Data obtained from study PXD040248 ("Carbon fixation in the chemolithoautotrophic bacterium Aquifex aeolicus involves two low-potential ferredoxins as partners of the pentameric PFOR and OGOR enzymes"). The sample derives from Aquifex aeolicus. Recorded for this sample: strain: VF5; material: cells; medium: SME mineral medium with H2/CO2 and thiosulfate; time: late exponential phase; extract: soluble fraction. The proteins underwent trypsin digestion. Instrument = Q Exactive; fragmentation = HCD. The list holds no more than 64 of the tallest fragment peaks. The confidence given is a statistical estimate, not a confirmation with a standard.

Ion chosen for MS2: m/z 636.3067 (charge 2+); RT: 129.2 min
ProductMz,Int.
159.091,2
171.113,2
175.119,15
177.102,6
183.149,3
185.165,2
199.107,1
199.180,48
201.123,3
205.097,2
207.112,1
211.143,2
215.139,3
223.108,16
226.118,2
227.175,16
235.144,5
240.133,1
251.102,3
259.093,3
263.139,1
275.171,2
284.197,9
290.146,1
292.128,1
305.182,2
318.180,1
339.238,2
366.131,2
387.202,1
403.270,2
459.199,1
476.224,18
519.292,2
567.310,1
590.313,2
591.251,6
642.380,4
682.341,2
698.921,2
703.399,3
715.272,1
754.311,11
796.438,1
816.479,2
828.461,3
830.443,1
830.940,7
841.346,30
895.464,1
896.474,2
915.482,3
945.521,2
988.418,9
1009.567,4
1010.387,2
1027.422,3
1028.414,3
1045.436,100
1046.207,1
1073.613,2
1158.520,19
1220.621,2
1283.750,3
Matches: {"ILGFSYDWDR": "99%"}
Elemental formula: C60H82N14O17; Error: +0.5 ppm; Explained intensity: 74%; Bonds covered: 9 of 9; Protein: Leucine--tRNA ligase subunit alpha (leuS, O66680); Stretches of unproven order: none
Ion assignments: y_8 at 1045.436 | a_2 at 199.180 | y_6 at 841.346 | y_9 at 1158.520 | y_3 at 476.224 | b_2 at 227.175 | y_1 at 175.119 | y_5 at 754.311 | y_7 at 988.418 | b_3 at 284.197 | y_4 at 591.251 | internal GF-CO at 177.102 | y_8-NH3 at 1028.414 | y_8-H2O at 1027.422 | W immonium at 159.091 | internal LG at 171.113 | internal GF at 205.097 | internal SYD at 366.131 | y_3-NH3 at 459.199 | internal GFS at 292.128 | y_2 at 290.146 | internal LGF at 318.180
Likely interfering peptide: SYEEIPLKEILSVEGAK [z=3] - b_2 at 251.102 | y_3 at 275.171 | y_6 at 590.313 | y_7 at 703.399 | y_8 at 816.479 | y_9 at 945.521 | y_10 at 1073.613 | y_12 at 1283.750